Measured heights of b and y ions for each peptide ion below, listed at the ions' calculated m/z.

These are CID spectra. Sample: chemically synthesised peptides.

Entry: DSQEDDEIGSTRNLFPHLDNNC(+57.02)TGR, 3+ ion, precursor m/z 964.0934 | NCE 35
331.125 3 b3,
361.156 3 y6++,
418.669 1 y7++,
460.167 6 b4,
475.211 3 y8++,
493.219 7 y4,
543.741 7 y9++,
575.194 4 b5,
592.267 66 y10++,
607.262 8 y5,
665.802 4 y11++,
667.279 4 b12++,
690.221 14 b6,
721.305 41 y6,
722.344 14 y12++,
724.300 6 b13++,
779.365 6 y13++,
780.842 8 b14++,
819.264 20 b7,
836.332 51 y7,
854.376 30 b15++,
857.416 27 y14++,
902.903 8 b16++,
907.939 20 y15++,
932.348 100 b8,
949.416 62 y8,
951.455 32 y16++,
971.432 18 b17++,
979.966 46 y17++,
989.369 3 b9,
1027.974 13 b18++,
1036.508 30 y18++,
1076.401 7 b10,
1085.488 21 b19++,
1086.474 15 y9,
1101.029 46 y19++,
1142.509 7 b20++,
1158.543 39 y20++,
1177.449 1 b11,
1183.527 89 y10,
1199.531 7 b21++,
1216.056 17 y21++,
1279.546 6 b22++,
1280.578 28 y22++,
1330.596 10 y11,
1333.550 4 b12,
1344.607 4 y23++,
1358.581 8 b24++,
1447.593 4 b13,
1557.723 4 y13,
1560.677 7 b14,
1707.746 27 b15

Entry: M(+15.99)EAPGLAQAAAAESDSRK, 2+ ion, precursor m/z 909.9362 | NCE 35
277.085 2 b2,
348.122 14 b3,
390.246 21 y3,
467.733 7 y9++,
505.273 2 y4,
592.305 16 y5,
615.281 5 b6,
686.318 7 b7,
687.852 5 y14++,
721.348 16 y6,
736.379 100 y15++,
771.897 70 y16++,
792.385 26 y7,
814.376 5 b8,
836.883 7 b17++,
863.422 26 y8,
885.413 9 b9,
934.459 23 y9,
956.451 9 b10,
1005.496 26 y10,
1027.488 7 b11,
1098.525 7 b12,
1133.555 23 y11,
1204.592 33 y12,
1227.567 9 b13,
1317.676 7 y13,
1374.697 12 y14,
1429.626 7 b15,
1471.750 47 y15

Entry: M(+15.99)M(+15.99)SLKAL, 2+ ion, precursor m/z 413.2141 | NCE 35
132.102 30 y1,
203.139 81 y2,
222.663 9 y4++,
295.078 64 b2,
312.148 13 b5++,
331.234 51 y3,
339.696 31 y6++,
347.667 44 b6++,
382.110 19 b3,
444.318 37 y4,
495.194 30 b4,
531.350 100 y5,
623.289 84 b5,
678.385 11 y6,
694.326 57 b6

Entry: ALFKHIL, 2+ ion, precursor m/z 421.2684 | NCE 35
132.102 1 y1,
185.128 14 b2,
245.186 7 y2,
299.179 2 b5++,
329.208 100 y5++,
332.197 1 b3,
355.721 16 b6++,
382.245 5 y3,
385.750 10 y6++,
460.292 2 b4,
510.340 6 y4,
597.351 18 b5,
657.408 51 y5,
710.435 8 b6

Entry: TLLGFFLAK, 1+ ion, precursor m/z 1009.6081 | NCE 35
328.223 6 b3,
331.234 22 y3,
385.245 10 b4,
478.302 61 y4,
532.313 20 b5,
625.371 31 y5,
679.381 59 b6,
682.392 92 y6,
792.465 41 b7,
795.476 100 y7,
863.503 43 b8,
908.560 10 y8

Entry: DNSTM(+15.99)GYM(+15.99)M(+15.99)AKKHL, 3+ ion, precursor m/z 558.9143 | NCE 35
230.077 13 b2,
269.161 5 y2,
298.698 4 y5++,
317.109 3 b3,
372.215 2 y6++,
397.256 1 y3,
445.733 5 y7++,
525.351 7 y4,
527.265 9 y8++,
629.293 44 y10++,
679.817 57 y11++,
703.791 3 b12++,
723.333 100 y12++,
772.321 3 b13++,
785.277 11 b7

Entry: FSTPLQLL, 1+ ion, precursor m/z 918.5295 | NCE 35
373.245 6 y3,
486.329 3 y4,
546.292 3 b5,
583.381 100 y5,
674.351 16 b6,
684.429 21 y6,
771.461 2 y7,
787.435 45 b7

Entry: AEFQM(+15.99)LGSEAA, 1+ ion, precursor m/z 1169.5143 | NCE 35
348.155 1 b3,
547.272 3 y6,
623.249 7 b5,
694.308 8 y7,
736.333 20 b6,
793.355 11 b7,
822.366 5 y8,
880.387 17 b8,
969.435 11 y9,
1009.430 78 b9,
1080.467 100 b10

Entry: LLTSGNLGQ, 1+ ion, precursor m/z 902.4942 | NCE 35
317.182 3 y3,
415.255 2 b4,
431.225 5 y4,
472.277 4 b5,
488.246 13 y5,
575.278 34 y6,
586.320 22 b6,
676.326 88 y7,
699.404 100 b7,
756.425 50 b8,
789.410 3 y8

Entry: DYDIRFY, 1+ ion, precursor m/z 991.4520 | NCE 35
394.124 2 b3,
485.251 3 y3,
598.335 100 y4,
663.310 7 b5,
713.362 3 y5,
810.378 7 b6,
876.425 33 y6

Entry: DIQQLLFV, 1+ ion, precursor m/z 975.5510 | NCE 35
357.177 2 b3,
485.235 3 b4,
598.320 23 b5,
619.381 2 y5,
711.404 62 b6,
747.440 1 y6,
858.472 100 b7,
860.524 2 y7

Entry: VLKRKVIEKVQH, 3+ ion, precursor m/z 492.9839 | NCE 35
156.077 7 y1,
213.160 6 b2,
249.182 3 b4++,
256.153 3 y4++,
284.135 3 y2,
313.229 6 b5++,
341.255 2 b3,
362.763 13 b6++,
377.216 7 y6++,
383.204 6 y3,
419.305 34 b7++,
426.751 35 y7++,
483.827 58 b8++,
511.299 20 y4,
547.874 12 b9++,
568.849 15 y9++,
597.408 21 b10++,
625.451 19 b5,
632.896 64 y10++,
640.341 22 y5,
661.438 100 b11++,
689.438 41 y11++,
724.519 3 b6,
753.425 11 y6,
837.603 7 b7,
852.494 2 y7,
966.646 3 b8,
980.589 1 y8,
1193.809 1 b10